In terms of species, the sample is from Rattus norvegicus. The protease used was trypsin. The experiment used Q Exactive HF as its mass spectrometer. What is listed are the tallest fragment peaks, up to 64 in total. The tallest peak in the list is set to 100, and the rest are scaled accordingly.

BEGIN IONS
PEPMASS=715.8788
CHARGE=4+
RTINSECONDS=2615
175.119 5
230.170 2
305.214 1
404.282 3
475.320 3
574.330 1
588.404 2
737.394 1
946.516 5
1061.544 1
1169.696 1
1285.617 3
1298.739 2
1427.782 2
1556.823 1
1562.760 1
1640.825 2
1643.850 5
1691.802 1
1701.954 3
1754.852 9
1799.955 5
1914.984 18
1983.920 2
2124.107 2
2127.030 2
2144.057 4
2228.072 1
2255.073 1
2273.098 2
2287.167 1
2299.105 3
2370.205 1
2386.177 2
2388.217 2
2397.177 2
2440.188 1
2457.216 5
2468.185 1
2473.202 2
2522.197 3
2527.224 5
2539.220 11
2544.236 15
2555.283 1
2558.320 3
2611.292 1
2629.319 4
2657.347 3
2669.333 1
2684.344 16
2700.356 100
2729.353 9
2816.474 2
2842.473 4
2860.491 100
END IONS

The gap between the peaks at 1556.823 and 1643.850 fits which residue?
The gap amounts to 87.027; the matching residue is serine (S) at residue mass 87.032.

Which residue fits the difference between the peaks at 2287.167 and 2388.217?
Peak-to-peak difference 101.050; matches threonine (T), residue mass 101.048.

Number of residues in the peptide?
It has 19 residues.

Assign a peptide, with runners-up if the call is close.
(tmtpro)-VALENDDRSEEEK(tmtpro)YTAVQR
Estimated confidence: very high, 99%

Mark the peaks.
175.12: y1
305.21: cleaved tag
404.28: b1
475.32: b2
574.33: y5
588.40: b3
737.39: y6
946.52: b6
1061.54: b7
1169.70: y7
1298.74: y8
1427.78: y9
1556.82: y10
1562.76: b11
1643.85: y11
1691.80: b12
1799.96: y12
1914.98: y13
2124.11: b13
2127.03: y15-NH3
2144.06: y15
2255.07: y16-H2O
2273.10: y16
2287.17: b14
2370.21: b15-H2O
2386.18: y17
2388.22: b15
2440.19: y18-NH3
2457.22: y18
2558.32: b17
2669.33: b18-NH3
2860.49: p

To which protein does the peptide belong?
Ataxin 2 (Atxn2, A0A8I5ZRB2), residues 559 to 577.

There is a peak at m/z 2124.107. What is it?
m/z 2124.107 = b13; the first 13 residues (VALENDDRSEEEK), charge 1+.

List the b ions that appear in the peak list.
b1, b2, b3, b6, b7, b11, b12, b13, b14, b15 and b17.

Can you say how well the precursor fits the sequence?
By calculation the m/z is 715.8788, which means an error of 0.0 ppm.